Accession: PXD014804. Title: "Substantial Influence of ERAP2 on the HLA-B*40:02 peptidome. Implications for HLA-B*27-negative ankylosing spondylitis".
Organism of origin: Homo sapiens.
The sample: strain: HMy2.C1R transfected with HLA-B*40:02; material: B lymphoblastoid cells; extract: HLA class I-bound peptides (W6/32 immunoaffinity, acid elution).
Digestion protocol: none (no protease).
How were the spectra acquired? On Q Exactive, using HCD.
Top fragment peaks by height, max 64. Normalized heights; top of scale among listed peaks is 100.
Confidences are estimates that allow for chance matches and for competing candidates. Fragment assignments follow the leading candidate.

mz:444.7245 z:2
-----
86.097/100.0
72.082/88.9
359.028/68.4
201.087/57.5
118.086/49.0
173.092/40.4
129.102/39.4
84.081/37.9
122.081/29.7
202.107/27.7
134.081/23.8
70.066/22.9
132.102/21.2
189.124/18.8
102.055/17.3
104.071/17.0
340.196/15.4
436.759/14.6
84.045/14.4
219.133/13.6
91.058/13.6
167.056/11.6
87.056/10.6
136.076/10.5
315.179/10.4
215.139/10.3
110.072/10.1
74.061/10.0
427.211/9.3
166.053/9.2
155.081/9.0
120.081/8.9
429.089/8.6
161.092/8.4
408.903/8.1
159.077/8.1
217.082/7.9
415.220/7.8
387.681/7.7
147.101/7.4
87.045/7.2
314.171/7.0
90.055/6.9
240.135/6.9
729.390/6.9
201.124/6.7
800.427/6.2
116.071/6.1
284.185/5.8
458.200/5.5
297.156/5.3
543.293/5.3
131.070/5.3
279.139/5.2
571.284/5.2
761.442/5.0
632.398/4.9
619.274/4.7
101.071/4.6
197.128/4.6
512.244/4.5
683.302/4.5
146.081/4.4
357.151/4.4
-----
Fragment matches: 118.086 y1, 189.124 y2, 201.087 b2, 314.171 b3, 415.220 b4, 683.302 b7-17, 173.092 a2, 357.151 internal NGNA, 72.082 V immonium, 74.061 T immonium, 84.045 E-18 immonium, 86.097 L/I immonium, 87.056 N immonium, 102.055 E immonium
Leading candidate: AEITNGNAV
Confidence in the match: 98%
Close rivals: -
Modified residues: none
Monoisotopic mass: 887.4349 Da
Error: -0.5 ppm
Intensity explained: 41%
Bonds covered: 5 of 8
Protein: Gem-associated protein 5 (GEMIN5, Q8TEQ6)
Neutral mass: 887.434 Da